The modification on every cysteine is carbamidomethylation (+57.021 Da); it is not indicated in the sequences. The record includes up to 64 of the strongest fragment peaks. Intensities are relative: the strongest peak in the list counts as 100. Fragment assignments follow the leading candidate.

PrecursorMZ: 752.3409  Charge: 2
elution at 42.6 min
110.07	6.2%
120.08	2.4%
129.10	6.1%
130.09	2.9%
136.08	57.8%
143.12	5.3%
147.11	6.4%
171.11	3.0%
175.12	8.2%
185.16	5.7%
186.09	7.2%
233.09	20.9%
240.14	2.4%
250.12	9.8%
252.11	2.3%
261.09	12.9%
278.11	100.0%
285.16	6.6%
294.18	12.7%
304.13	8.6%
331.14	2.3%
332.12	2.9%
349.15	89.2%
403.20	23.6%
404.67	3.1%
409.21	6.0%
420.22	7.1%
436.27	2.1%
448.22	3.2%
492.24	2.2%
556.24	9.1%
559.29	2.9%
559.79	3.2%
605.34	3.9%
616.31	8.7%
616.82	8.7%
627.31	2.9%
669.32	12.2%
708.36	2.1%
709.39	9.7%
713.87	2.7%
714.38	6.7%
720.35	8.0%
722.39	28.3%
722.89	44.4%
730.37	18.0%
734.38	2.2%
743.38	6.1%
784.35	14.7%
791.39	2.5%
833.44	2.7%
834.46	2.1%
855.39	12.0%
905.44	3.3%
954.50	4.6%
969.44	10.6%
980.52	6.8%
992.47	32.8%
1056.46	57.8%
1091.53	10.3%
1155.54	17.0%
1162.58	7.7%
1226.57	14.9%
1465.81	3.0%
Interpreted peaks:
147.11 y1 +K
294.18 y2 +F
409.21 y3 +D
556.24 y4 +M(ox)
669.32 y5 +L
784.35 y6 +D
855.39 y7 +A
1056.46 y9 +SN
1155.54 y10 +V
1226.57 y11 +A
278.11 b2 +YN
349.15 b3 +A
129.10 y1-H2O
130.09 y1-NH3
492.24 y4-CH4SO
720.35 y6-CH4SO
791.39 y7-CH4SO
905.44 y8-CH4SO
992.47 y9-CH4SO
1091.53 y10-CH4SO
261.09 b2-NH3
331.14 b3-H2O
332.12 b3-NH3
250.12 a2
143.12 int(AV-CO)
171.11 int(AV)
186.09 int(NA)
285.16 int(NAV)
120.08 immonium F
136.08 immonium Y
Candidate peptides:
1. YNAVSNADLM(ox)DFK (99%)
Formula: C65H98N16O23S | Explained intensity: 65% | Cleavages seen: 10 of 12 | Protein: Natriuretic peptides A (NPPA, P01160) | Species: Homo sapiens

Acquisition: The specimen is from Homo sapiens. MS2 fragmentation method: HCD.